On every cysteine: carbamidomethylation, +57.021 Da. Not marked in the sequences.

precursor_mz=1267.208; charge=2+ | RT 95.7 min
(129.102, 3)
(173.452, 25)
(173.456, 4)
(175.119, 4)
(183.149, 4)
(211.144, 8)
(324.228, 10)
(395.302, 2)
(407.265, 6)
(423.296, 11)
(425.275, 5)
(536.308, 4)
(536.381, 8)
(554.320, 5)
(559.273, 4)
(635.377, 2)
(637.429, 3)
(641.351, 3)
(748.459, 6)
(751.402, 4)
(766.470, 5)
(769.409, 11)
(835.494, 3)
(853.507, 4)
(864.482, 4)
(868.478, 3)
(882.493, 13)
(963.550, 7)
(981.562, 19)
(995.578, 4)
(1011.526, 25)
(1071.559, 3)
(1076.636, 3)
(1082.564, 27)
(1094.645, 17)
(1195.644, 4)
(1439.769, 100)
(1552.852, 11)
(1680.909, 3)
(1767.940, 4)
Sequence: VLPLITESQIPFIAPYTGASFLR (99%)
Formula: C121H189N27O32
Cleavages seen: 11 of 22
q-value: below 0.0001
Protein match: Selenocysteine binding receptor (SMUL_2905, A0AA86AQZ5)
Organism: Sulfurospirillum multivorans
Fragment annotation: 175.119: y1 +R | 1011.526: y9 | 1082.564: y10 +A | 1195.644: y11 +I | 1439.769: y13 +PF | 1552.852: y14 +I | 1680.909: y15 +Q | 1767.940: y16 +S | 423.296: b4 | 536.381: b5 +I | 637.429: b6 +T | 766.470: b7 +E | 853.507: b8 +S | 981.562: b9 +Q | 1094.645: b10 +I | 748.459: b7-H2O | 835.494: b8-H2O | 963.550: b9-H2O | 1076.636: b10-H2O | 395.302: a4 | 183.149: int. LP-CO | 211.144: int. LP | 324.228: int. LPL | 425.275: int. PLIT | 554.320: int. PLITE | 641.351: int. PLITES

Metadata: Organisms in this study: Sulfurospirillum multivorans and Sulfurospirillum cavolei NBRC 109482. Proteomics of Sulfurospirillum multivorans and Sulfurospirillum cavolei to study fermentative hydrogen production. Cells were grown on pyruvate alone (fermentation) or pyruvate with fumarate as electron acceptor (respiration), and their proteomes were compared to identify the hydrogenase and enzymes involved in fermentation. The sample: material: cells; extract: crude extract, short SDS gel cleanup. Proteins were cut into peptides with trypsin. Tandem mass spectra were obtained on Orbitrap Fusion by means of HCD fragmentation.